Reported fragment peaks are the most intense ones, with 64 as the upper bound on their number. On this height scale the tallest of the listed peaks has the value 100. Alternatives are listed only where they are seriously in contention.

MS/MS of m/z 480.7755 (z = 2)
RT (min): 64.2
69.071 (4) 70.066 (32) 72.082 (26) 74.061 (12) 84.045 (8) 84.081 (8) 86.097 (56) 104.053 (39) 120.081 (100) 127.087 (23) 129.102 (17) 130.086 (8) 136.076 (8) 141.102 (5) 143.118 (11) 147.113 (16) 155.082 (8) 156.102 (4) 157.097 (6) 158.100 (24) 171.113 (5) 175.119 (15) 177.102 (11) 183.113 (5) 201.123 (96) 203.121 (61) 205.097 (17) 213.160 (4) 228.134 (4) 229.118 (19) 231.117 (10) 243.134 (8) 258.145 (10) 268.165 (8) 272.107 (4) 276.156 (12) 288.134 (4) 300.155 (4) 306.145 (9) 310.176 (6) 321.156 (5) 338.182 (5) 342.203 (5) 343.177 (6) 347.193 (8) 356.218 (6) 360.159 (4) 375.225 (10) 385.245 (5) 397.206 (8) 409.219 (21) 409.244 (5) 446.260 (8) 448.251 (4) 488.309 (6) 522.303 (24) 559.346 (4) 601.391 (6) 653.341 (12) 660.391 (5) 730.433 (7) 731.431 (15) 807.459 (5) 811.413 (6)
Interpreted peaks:
mz,ion
147.113,y1
276.156,y2
375.225,y3
488.309,y4
601.391,y5
730.433,y6
231.117,b2
360.159,b3
129.102,y1-H2O
130.086,y1-NH3
258.145,y2-H2O
203.121,a2
342.203,int. VEL
356.218,int. ELI
72.082,immonium V
84.045,immonium E-H2O
84.081,immonium K-NH3
86.097,immonium L/I
104.053,immonium M
Peptide matches:
  MVELIVEK (good, 95%)
Modified residues: none; Theoretical neutral mass: 959.5362 Da; Error: +0.3 ppm; Backbone bonds with an ion: 6 of 7; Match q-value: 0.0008; Taxon: Dicentrarchus labrax; Measured neutral mass: 959.536 Da; Order not shown by the fragments: M1-V2
Likely co-fragmented peptide: DIATIVAEK (2+), giving b2 229.118, b3 300.155, y3 347.193, y4 446.260, y5 559.346, y6 660.391, y7 731.431

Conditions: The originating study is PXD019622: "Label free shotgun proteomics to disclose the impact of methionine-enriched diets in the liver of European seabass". Material from Dicentrarchus labrax was analysed. The sample: material: liver; time: 85 days of feeding. The digestion used trypsin. Instrument = Q Exactive.